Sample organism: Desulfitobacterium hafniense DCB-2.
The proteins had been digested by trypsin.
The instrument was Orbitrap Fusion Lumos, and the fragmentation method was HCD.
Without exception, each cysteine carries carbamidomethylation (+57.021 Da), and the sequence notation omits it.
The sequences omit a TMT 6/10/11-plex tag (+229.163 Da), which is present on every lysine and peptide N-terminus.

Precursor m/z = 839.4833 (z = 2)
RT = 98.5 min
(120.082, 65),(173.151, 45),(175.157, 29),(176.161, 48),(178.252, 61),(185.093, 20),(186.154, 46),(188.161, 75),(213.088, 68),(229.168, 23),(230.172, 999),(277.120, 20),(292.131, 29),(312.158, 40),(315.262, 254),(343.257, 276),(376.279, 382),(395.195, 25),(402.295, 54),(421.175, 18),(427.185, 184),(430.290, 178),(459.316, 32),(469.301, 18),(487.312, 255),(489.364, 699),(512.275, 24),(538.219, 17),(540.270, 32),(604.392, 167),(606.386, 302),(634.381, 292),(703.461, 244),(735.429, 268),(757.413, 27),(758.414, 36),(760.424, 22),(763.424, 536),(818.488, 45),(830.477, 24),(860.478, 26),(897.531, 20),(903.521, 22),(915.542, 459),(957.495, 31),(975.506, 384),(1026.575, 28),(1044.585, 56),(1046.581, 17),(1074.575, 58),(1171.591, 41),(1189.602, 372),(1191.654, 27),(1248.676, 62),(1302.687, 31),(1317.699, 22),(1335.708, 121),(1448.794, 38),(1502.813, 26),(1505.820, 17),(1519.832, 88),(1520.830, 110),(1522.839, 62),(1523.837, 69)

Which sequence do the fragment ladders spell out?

Since the precursor at m/z 839.4833 has charge 2+, its neutral mass is 1676.952 Da.

The y ladder begins at 19.018 (water plus a proton) and is read from the C-terminus:
y1 376.279: +357.261 = K(+229.16)
y2 489.364: +113.085 = L/I
y3 604.392: +115.028 = D
y4 703.461: +99.069 = V
y5 818.488: +115.027 = D
y6 915.542: +97.054 = P
y7 1044.585: +129.043 = E
y8 1191.654: +147.069 = F
y9 1248.676: +57.022 = G
y10 1335.708: +87.032 = S
Taking the last y ion from MH+ leaves 342.25 = L/I with the terminal +229.16

b series (read from the N-terminus; start 1.007, a proton):
b1 343.257: +342.250 = L/I with the terminal +229.16
b2 430.290: +87.033 = S
b3 487.312: +57.022 = G
b4 634.381: +147.069 = F
b5 763.424: +129.043 = E
b6 860.478: +97.054 = P
b7 975.506: +115.028 = D
b8 1074.575: +99.069 = V
b9 1189.602: +115.027 = D
b10 1302.687: +113.085 = L/I
From the last b ion up to MH+ less water: 357.26 = K(+229.16)

Peptide match LSGFEPDVDIK; calc. mass 1676.939 Da. Telling L from I takes more than these masses.

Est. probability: 99%
What each peak is: 120.08: imm F, 185.09: int. PD-CO, 213.09: int. PD, 230.17: whole tag, 277.12: int. FE, 292.13: int. SGF, 312.16: int. PDV, 315.26: a1, 343.26: b1, 376.28: y1, 402.30: a2, 421.18: int. SGFE, 427.19: int. PDVD, 430.29: b2, 459.32: a3, 469.30: b3-H2O, 487.31: b3, 489.36: y2, 540.27: int. PDVDI, 604.39: y3, 606.39: a4, 634.38: b4, 703.46: y4, 735.43: a5, 763.42: b5, 818.49: y5, 830.48: prec-H2O++, 860.48: b6, 897.53: y6-H2O, 915.54: y6, 957.50: b7-H2O, 975.51: b7, 1026.58: y7-H2O, 1044.59: y7, 1046.58: a8, 1074.58: b8, 1171.59: b9-H2O, 1189.60: b9, 1191.65: y8, 1248.68: y9, 1302.69: b10, 1317.70: y10-H2O, 1335.71: y10